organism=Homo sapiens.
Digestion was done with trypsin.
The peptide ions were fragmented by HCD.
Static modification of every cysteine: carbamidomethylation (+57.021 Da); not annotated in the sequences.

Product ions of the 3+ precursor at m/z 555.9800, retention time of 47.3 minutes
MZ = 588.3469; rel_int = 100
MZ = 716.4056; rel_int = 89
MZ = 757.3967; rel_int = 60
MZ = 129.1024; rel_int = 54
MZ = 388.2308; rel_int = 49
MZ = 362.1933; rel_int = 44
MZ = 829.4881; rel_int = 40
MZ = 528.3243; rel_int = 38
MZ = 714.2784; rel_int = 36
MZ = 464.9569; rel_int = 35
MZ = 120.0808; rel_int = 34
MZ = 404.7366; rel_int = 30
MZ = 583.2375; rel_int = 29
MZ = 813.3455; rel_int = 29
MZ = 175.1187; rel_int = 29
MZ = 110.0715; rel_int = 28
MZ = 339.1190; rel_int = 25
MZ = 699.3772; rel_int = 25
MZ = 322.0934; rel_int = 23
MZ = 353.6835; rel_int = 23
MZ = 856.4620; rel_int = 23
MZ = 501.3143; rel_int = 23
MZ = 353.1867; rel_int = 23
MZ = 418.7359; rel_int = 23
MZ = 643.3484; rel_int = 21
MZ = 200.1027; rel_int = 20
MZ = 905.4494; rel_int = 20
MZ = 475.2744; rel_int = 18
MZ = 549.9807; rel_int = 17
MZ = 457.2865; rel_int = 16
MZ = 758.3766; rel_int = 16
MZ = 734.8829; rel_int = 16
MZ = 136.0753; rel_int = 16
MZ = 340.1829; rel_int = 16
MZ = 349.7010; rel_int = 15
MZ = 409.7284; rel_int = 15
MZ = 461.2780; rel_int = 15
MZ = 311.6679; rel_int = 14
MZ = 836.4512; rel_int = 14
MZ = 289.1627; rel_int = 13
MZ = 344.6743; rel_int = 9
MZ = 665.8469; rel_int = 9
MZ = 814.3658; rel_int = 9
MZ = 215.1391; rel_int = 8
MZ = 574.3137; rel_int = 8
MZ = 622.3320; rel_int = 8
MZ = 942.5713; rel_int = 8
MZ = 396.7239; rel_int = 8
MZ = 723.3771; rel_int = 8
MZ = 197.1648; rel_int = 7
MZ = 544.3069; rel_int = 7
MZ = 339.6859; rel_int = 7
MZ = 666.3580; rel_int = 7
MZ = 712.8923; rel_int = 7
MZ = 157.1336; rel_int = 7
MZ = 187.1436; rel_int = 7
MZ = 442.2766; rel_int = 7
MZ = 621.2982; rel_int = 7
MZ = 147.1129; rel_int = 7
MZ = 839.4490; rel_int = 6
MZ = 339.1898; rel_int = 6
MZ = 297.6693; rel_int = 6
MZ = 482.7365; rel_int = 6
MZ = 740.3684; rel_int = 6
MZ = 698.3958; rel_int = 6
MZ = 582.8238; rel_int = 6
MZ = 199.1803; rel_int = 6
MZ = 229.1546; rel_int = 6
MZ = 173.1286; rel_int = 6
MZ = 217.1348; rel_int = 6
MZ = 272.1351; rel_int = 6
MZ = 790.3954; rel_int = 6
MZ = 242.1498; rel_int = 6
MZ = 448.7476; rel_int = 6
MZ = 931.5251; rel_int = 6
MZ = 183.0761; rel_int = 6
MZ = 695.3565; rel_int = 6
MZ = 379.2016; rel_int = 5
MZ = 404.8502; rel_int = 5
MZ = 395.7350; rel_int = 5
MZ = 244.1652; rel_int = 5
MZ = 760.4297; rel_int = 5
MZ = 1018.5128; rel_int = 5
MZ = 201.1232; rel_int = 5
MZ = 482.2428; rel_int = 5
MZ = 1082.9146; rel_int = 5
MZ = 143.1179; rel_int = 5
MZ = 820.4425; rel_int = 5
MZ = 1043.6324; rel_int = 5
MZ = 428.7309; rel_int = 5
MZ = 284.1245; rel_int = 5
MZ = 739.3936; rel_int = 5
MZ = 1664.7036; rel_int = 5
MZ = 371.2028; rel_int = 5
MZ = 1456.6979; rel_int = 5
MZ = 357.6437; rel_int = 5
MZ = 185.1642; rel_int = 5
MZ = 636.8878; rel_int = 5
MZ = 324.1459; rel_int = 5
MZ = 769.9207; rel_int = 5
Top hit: KIDQHTLLQSIVNR at M+1
Confidence: 0.90
Modified residues: none | Calculated mass: 1663.9370 Da | Share of listed intensity explained: 45% | Cleavages seen: 9 of 13 | From protein: Trinucleotide repeat-containing gene 6A protein (TNRC6A, Q8NDV7) | Position in protein: 697-710 | Species: Homo sapiens
Peak labels:
mz,ion
588.3469,y5
716.4056,y6
388.2308,y3
362.1933,b6(2+)
829.4881,y7
175.1187,y1
110.0715,imm. H
699.3772,y6-NH3
353.6835,b6-NH3(2+)
501.3143,y4
353.1867,b6-H2O(2+)
418.7359,b7(2+)
475.2744,b8(2+)
549.9807,parent-NH3(3+)
340.1829,b3-NH3
349.7010,y6-H2O(2+)
409.7284,b7-H2O(2+)
311.6679,b5(2+)
289.1627,y2
215.1391,TL internal
574.3137,b10-NH3(2+)
622.3320,b5
942.5713,y8
723.3771,b6
187.1436,TL-CO internal
698.3958,y6-H2O
582.8238,b10(2+)
173.1286,SI-CO internal
272.1351,y2-NH3
242.1498,LQ internal
931.5251,b8-H2O
201.1232,SI internal
1043.6324,y9
371.2028,y3-NH3